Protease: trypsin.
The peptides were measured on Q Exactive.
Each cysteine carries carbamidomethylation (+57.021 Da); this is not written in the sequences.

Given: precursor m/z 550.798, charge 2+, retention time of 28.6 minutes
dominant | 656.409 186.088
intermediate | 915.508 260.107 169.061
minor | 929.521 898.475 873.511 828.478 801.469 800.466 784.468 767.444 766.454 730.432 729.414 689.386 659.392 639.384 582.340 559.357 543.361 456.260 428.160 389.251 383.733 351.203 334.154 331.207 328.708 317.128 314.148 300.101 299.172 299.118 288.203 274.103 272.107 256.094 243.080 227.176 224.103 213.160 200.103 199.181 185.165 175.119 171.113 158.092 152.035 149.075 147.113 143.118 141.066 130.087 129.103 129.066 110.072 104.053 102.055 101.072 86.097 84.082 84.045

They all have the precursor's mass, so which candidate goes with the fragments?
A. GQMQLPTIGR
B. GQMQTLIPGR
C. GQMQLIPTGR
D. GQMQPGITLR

It's D: GQMQPGITLR.

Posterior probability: 0.99
Assigned peaks: {"84.045": "imm. Q-17", "86.097": "imm. L/I", "101.072": "imm. Q", "104.053": "imm. M", "158.092": "a2", "169.061": "b2-17", "175.119": "y1", "186.088": "b2", "260.107": "QM internal", "288.203": "y2", "299.118": "b3-18", "300.101": "b3-17", "317.128": "b3", "328.708": "y6^2", "383.733": "y7-18^2", "389.251": "y3", "428.160": "b4-17", "559.357": "y5", "639.384": "y6-17", "656.409": "y6", "766.454": "y7-18", "767.444": "y7-17", "784.468": "y7", "898.475": "y8-17", "915.508": "y8"}
Apparently also in the isolation window: VAQAADLVGVR, charge 2, m/z 549.82; its peaks: b2 171.113, b3 299.172, y3 331.207, y5 543.361, y8 800.466